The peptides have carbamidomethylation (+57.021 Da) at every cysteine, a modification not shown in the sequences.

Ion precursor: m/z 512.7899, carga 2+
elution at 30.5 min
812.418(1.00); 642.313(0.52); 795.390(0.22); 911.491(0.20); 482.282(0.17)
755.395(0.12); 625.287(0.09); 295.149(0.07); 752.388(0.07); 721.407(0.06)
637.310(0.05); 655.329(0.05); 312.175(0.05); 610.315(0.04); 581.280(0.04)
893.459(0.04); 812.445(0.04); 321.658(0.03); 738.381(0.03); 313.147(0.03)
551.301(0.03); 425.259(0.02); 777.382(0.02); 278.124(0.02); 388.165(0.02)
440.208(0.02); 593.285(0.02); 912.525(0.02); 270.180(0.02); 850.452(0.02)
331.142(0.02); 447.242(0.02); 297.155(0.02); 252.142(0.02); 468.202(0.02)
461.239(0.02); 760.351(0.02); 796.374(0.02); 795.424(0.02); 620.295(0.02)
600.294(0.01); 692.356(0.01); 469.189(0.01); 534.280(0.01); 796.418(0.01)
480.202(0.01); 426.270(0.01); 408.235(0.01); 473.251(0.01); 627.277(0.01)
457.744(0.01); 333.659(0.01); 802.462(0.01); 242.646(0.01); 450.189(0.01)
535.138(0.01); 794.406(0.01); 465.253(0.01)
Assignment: IVGLCGLHR
P(correct): 0.99
Other contenders: n/a
PTMs: only the fixed ones
Mass error: +0.5 ppm
Cleavages seen: 8 of 8
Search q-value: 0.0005
Explained peaks:
ion	m/z
y2	312.18
y3	425.26
y4	482.28
y5	642.31
y5²⁺	321.66
y6	755.40
y7	812.42
y8	911.49
b3	270.18
b8	850.45
y2-NH3	295.15
y3-NH3	408.24
y4-NH3	465.25
y5-NH3	625.29
y5-NH3²⁺	313.15
y6-NH3	738.38
y7-NH3	795.39
internal-GLC	331.14
internal-GLCG	388.17
internal-CGLH	468.20

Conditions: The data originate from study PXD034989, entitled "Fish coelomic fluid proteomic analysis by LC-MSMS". Digestion: trypsin. Spectra from timsTOF Pro.